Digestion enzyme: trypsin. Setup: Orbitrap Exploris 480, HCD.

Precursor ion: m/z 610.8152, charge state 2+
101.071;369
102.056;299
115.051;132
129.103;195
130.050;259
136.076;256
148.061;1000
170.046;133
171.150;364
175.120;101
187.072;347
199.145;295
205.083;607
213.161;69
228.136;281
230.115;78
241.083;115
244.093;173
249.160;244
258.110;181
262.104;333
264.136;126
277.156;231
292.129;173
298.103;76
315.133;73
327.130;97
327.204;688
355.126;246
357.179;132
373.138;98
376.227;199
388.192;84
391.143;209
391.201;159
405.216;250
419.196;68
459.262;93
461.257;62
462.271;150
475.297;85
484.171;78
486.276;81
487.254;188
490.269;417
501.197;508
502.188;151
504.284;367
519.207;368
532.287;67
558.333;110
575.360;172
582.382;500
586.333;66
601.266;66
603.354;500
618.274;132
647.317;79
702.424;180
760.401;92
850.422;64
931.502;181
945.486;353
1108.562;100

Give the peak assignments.
148.061 is y1; 205.083 is y2; 262.104 is y3; 519.207 is y5; 618.274 is y6; 199.145 is b2; 327.204 is b3; 490.269 is b4; 603.354 is b5; 702.424 is b6; 130.050 is y1-H2O; 187.072 is y2-H2O; 244.093 is y3-H2O; 373.138 is y4-H2O; 501.197 is y5-H2O; 171.150 is a2; 462.271 is a4; 575.360 is a5; 115.051 is GG internal; 213.161 is LV internal; 228.136 is VQ internal; 230.115 is QE-CO internal; 258.110 is QE internal; 264.136 is QY-CO internal; 292.129 is QY internal; 315.133 is QEG internal; 357.179 is VQE internal; 376.227 is YLV internal; 391.201 is VQY internal; 405.216 is QYL internal; 504.284 is VQYL internal; 101.071 is immonium Q; 102.056 is immonium E; 136.076 is immonium Y

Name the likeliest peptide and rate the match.
VVQYLVQEGGE
ID confidence: very high, 99%
Likely co-fragmented peptide: IYGQLDAWQK, charge 2, m/z 611.32; its peaks: 277.156 is b2; 461.257 is y3; 532.287 is y4; 647.317 is y5; 760.401 is y6; 945.486 is y8